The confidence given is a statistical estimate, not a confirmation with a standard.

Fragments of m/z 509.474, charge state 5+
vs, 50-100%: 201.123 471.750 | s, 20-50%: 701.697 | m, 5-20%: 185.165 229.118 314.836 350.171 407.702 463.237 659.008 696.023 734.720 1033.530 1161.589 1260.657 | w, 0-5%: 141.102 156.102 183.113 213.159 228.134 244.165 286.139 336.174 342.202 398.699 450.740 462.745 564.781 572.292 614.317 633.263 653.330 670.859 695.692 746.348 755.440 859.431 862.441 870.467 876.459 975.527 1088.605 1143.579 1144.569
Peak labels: {"y2": 244.165, "y7++": 471.750, "y7+++": 314.836, "y9++": 564.781, "y10++": 614.317, "y11++": 670.859, "y16+++": 659.008, "y17+++": 701.697, "y18+++": 734.720, "b2": 229.118, "b3": 342.202, "y7-H2O++": 462.745, "y7-NH3++": 463.237, "a2": 201.123, "LV-CO internal": 185.165, "LV internal": 213.159, "VQ internal": 228.134, "VAD internal": 286.139}
Suggested sequence: DILVQYDRSLLVADPRRC(cam)EPK
Probability: 90%
Lower-ranked matches: nothing close
Modified residues: carbamidomethylation on C18
Molecular formula: C110H183N33O34S
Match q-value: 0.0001
Source protein: Small ribosomal subunit protein uS9 (LOC113500369, A0A7E5W8Z9)
Location: 122-142
Order not fixed by the main ion series: D1-I2, Y6-L10, A13-D14, P15-E19, P20-K21

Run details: The sample was sourced from Trichoplusia ni. Sample conditions: strain: High Five cells; material: purified recombinant human UBR4/KCMF1/CALM1 complex with copurified insect proteins; extract: HisTrap affinity and size-exclusion purification. The proteins were cleaved with trypsin. Acquisition: HCD on Orbitrap Exploris 480.